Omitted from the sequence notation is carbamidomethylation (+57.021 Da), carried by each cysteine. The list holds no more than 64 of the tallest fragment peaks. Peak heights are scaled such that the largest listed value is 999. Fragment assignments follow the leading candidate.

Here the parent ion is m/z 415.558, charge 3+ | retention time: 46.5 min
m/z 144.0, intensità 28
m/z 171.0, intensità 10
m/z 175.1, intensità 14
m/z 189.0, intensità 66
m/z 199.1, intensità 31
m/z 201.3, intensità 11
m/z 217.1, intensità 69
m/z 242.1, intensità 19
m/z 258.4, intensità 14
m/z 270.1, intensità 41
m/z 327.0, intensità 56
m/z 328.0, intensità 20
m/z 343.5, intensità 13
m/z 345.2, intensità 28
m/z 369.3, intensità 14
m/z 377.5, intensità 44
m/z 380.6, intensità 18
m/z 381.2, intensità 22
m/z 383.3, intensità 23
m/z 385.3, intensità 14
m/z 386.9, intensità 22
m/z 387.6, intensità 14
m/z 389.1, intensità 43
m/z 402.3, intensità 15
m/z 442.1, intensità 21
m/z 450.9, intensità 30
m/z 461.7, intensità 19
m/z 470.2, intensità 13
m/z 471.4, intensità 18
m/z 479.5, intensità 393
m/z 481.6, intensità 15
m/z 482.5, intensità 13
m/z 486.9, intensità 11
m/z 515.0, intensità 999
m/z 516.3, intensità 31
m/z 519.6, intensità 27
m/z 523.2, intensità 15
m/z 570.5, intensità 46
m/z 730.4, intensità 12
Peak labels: y7++ 386.9, y10++ 515.0, b2 217.1, b2-H2O 199.1, a2 189.0, y9++ or b10++ 479.5
Putative peptide: DTAGQEKLGGLR 99%
PTMs: none
Cleavages seen: 2 of 11
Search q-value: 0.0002
Observed mass: 1243.652 Da
Order not shown by the fragments: D1-T2, A3-Q5, E6-R12

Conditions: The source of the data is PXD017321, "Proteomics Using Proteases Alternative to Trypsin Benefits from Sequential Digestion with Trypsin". Taxonomy: Schizosaccharomyces pombe OY26. Sample details: strain: oy26; material: whole cell lysate; extract: in-gel digest with AspN. For digestion, Asp-N was used. Measured on LTQ Orbitrap Elite (CID). Fragments were measured at unit resolution, so match them within 0.5 m/z.